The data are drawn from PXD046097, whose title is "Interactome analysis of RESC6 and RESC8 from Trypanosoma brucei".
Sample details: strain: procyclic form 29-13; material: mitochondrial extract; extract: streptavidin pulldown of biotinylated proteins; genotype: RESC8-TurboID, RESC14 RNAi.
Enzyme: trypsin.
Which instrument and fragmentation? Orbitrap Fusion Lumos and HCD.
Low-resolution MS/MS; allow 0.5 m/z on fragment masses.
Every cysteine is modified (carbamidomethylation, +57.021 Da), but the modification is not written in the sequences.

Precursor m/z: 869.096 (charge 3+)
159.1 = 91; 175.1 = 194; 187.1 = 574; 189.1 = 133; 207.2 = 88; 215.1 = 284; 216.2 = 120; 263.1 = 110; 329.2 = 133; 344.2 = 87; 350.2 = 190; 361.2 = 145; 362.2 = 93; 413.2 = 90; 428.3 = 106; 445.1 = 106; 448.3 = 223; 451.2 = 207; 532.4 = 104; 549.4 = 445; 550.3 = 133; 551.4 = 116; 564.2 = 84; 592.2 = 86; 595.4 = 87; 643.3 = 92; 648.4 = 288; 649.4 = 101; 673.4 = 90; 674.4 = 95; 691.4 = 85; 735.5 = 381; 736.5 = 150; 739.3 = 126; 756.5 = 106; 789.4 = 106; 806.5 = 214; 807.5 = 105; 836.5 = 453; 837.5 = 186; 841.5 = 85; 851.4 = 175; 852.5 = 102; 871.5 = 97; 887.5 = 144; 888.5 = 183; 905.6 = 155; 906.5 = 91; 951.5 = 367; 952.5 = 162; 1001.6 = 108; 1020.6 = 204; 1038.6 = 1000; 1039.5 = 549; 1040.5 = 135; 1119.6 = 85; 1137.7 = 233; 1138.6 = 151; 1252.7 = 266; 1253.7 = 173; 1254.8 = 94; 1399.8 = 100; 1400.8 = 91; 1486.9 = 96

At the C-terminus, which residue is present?
Arginine [R].

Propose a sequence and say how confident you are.
TLFNTNDVITSFDVSDTSVTSSVR [99%]

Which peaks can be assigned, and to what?
1038.6: y10
187.1: a2
1039.5: y10 M+1
836.5: y8
549.4: y5
735.5: y7
951.5: y9
648.4: y6
215.1: b2
1252.7: y12 or y23++
1137.7: y11
448.3: y4
806.5: b7
175.1: y1
837.5: y8 M+1
888.5: b8-NH3
952.5: y9 M+1
905.6: b8
1138.6: y11 M+1
736.5: y7 M+1
361.2: y3
887.5: b8-H2O
550.3: y5 M+1
1001.6: b9-NH3
789.4: b7-NH3
807.5: b7 M+1
532.4: y5-NH3
649.4: y6 M+1
1399.8: y13
1486.9: y14
674.4: b6-NH3
1400.8: y13 M+1
906.5: b8 M+1
673.4: b6-H2O
344.2: b3-H2O or y3-NH3
691.4: b6
1119.6: b10

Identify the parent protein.
Paraflagellar rod component (Tb10.6k15.0810, Q38A18), residues 251 to 274.

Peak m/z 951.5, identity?
Ion y9 is the peak at m/z 951.5: the last 9 residues (DTSVTSSVR), charge 1+.

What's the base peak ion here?
The annotation at m/z 1038.6 is y10, which stands for the last 10 residues (SDTSVTSSVR), charge 1+.

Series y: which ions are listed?
y1, y3, y4, y5, y6, y7, y8, y9, y10, y11, y13 and y14.